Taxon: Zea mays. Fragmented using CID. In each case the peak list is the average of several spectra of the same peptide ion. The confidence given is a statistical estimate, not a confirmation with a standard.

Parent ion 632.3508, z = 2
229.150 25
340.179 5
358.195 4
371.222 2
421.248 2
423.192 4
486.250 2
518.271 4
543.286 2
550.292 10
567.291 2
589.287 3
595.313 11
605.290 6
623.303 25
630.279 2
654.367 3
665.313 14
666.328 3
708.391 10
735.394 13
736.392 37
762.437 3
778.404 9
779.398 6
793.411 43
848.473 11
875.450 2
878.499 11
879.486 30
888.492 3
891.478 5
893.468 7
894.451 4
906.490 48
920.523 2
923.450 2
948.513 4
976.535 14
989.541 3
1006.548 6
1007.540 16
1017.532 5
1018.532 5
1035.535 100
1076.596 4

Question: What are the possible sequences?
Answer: SGLIDHLGIEPL
ID confidence: 99%
Other contenders: none

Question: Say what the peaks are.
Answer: b(10) 1035.535; b(9) 906.490; b(8) 793.411; b(7) 736.392; y(2) 229.150; b(6) 623.303; a(10) 1007.540; a(9) 878.499; a(6) 595.313; a(7) 708.391; y(8) 893.468; y(9) 1006.548; b(6)-H2O 605.290; y(3)-H2O 340.179; b(10)-H2O M+1 1018.532; b(10)-H2O 1017.532; y(3) 358.195; DHLG internal 423.192; b(10)^2 518.271; b(9)-H2O 888.492; y(8)-H2O 875.450; b(5) 486.250; b(4) 371.222; HLGI internal 421.248

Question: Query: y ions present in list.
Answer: y2, y3, y8 and y9.

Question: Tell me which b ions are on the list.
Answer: b4, b5, b6, b7, b8, b9 and b10.

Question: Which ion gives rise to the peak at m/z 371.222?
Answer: The ion b(4) gives the peak at m/z 371.222; it corresponds to the first 4 residues (SGLI), charge 1+.